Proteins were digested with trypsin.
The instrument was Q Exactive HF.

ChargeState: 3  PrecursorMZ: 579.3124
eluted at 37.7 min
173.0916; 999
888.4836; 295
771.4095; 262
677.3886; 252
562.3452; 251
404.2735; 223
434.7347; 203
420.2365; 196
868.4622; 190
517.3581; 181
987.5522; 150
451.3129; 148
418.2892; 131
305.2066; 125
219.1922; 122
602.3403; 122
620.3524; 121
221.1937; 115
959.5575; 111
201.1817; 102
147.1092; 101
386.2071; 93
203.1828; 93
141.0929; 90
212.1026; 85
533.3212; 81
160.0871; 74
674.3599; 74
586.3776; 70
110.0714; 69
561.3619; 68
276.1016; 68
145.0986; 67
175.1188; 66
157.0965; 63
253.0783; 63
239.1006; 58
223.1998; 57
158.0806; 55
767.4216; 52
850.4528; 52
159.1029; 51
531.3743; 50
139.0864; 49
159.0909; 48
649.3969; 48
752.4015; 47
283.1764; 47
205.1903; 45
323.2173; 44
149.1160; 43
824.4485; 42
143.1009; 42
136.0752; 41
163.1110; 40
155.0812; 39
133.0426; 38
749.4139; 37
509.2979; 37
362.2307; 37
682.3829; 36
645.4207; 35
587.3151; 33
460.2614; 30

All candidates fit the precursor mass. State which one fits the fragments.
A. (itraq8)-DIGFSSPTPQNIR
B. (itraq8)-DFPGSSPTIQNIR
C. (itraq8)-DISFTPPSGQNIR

Option C: (itraq8)-DISFTPPSGQNIR.

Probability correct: 99%
Fragment ions: 175.12 [y1]; 587.32 [y5]; 674.36 [y6]; 771.41 [y7]; 386.21 [y7 2+]; 434.73 [y8 2+]; 420.24 [b1]; 533.32 [b2]; 620.35 [b3]; 767.42 [b4]; 868.46 [b5]; 602.34 [b3-H2O]; 749.41 [b4-H2O]; 850.45 [b5-H2O]